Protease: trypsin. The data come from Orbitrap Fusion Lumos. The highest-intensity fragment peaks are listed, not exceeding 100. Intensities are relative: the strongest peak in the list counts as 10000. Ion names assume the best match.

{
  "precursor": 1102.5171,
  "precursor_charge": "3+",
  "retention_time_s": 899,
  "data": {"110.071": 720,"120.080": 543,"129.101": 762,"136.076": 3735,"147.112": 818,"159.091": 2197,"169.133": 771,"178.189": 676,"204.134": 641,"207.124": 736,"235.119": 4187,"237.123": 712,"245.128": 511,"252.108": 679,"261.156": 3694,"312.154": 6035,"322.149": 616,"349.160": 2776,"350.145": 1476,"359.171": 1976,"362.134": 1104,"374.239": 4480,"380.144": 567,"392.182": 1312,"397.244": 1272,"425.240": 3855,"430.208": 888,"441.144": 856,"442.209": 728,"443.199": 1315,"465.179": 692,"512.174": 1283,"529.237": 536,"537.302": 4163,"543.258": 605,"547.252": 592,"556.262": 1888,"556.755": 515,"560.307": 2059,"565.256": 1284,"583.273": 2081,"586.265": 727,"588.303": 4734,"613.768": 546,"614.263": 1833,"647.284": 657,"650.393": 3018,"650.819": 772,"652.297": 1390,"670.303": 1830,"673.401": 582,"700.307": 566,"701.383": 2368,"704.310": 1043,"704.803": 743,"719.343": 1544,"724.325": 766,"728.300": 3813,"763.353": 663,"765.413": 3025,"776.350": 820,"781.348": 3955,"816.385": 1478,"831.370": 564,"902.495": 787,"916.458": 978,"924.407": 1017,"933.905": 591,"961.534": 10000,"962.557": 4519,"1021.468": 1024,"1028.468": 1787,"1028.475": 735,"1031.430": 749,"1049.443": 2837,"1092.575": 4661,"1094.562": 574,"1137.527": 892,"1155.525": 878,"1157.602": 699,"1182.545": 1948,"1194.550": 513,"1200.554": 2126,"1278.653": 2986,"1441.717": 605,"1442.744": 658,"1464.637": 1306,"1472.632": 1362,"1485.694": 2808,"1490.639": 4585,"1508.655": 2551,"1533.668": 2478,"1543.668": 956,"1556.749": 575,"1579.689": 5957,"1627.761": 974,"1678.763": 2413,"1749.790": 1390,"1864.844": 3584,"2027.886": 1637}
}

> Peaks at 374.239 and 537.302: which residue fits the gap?
A residue mass of 163.063, that of tyrosine (Y), matches the observed gap of 163.063.

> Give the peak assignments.
147.112 y1 +K; 204.134 y2 +G; 261.156 y3 +G; 374.239 y4 +I; 537.302 y5 +Y; 650.393 y6 +L; 765.413 y7 +D; 961.534 y9 +PV; 1092.575 y10 +M; 1278.653 y11 +W; 1441.717 y12 +Y; 1556.749 y13 +D; 380.144 b3 +YTD; 728.300 b6 +PHN; 1049.443 b9 +PHS; 647.284 b11++ +PF; 704.310 b12++ +N; 1508.655 b13 +T; 1579.689 b14 +A; 1678.763 b15 +V; 1749.790 b16 +A; 2027.886 b18 +DY; 129.101 y1-H2O; 362.134 b3-H2O; 1031.430 b9-H2O; 1490.639 b13-H2O; 781.348 b14-H2O++; 831.370 b15-NH3++; 924.407 b17-NH3++; 237.123 a2; 700.307 a6; 207.124 int(PH-CO); 235.119 int(PH); 245.128 int(PF); 252.108 int(HN); 312.154 int(PVD); 322.149 int(PHS); 349.160 int(PHN); 350.145 int(DPH); 359.171 int(PFN); 392.182 int(DLY); 425.240 int(PVDL); 443.199 int(MPVD); 465.179 int(DYW); 583.273 int(PHNPH); 588.303 int(PVDLY); 670.303 int(PHNPHS); 701.383 int(PVDLYI); 110.071 immonium H; 120.080 immonium F; 136.076 immonium Y; 159.091 immonium W

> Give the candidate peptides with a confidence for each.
{"YTDPHNPHSPFNTAVADYWMPVDLYIGGK": "99%"}

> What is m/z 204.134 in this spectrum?
Peak m/z 204.134 -> y2: the last 2 residues (GK), charge 1+.

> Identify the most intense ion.
You are looking at y9 at m/z 961.534, which corresponds to the last 9 residues (PVDLYIGGK), charge 1+.

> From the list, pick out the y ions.
y1, y2, y3, y4, y5, y6, y7, y9, y10, y11, y12 and y13.

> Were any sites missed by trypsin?
There are none.